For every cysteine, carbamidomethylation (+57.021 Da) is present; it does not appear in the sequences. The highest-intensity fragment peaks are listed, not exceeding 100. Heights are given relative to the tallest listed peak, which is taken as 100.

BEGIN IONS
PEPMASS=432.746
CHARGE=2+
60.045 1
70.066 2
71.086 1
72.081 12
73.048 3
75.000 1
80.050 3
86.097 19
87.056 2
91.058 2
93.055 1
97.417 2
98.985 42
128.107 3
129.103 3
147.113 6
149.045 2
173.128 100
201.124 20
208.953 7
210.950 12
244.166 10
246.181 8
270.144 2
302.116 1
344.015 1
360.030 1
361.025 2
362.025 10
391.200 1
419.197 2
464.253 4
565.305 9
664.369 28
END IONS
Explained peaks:
  60.045 a1
  72.081 imm. V
  86.097 imm. L/I
  129.103 y1-H2O
  147.113 y1
  173.128 a2
  201.124 b2
  246.181 y2
  419.197 int(VTSM)
  464.253 y4
  565.305 y5
  664.369 y6
Candidate peptides:
1. SIVTSMVK - almost certain, 99%
Modified residues: none | Formula: C37H69N9O12S | Monoisotopic mass: 863.4786 Da | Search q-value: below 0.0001 | Protein: Large ribosomal subunit protein uL6 (rpl6p, A0A060HGG4) | Position in protein: 78-85 | Stretches of unproven order: S1-I2, S5-M6

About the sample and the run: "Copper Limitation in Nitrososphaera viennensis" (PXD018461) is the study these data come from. In terms of species, the sample is from Nitrososphaera viennensis EN76. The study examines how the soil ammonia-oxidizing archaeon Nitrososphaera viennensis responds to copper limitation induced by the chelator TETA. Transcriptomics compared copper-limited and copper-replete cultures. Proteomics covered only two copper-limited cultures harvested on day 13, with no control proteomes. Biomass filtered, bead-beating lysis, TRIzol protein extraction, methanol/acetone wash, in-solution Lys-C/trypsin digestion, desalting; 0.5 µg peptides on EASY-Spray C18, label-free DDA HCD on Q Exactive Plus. Experimental condition: strain: EN76; material: cells; treatment: copper limitation (TETA chelator); time: 13 days; extract: TRIzol protein extract. Protease used: trypsin. Data were collected on Q Exactive Plus. Peaks come from MaxQuant's processed lists, in which most multiply charged fragments are given as 1+.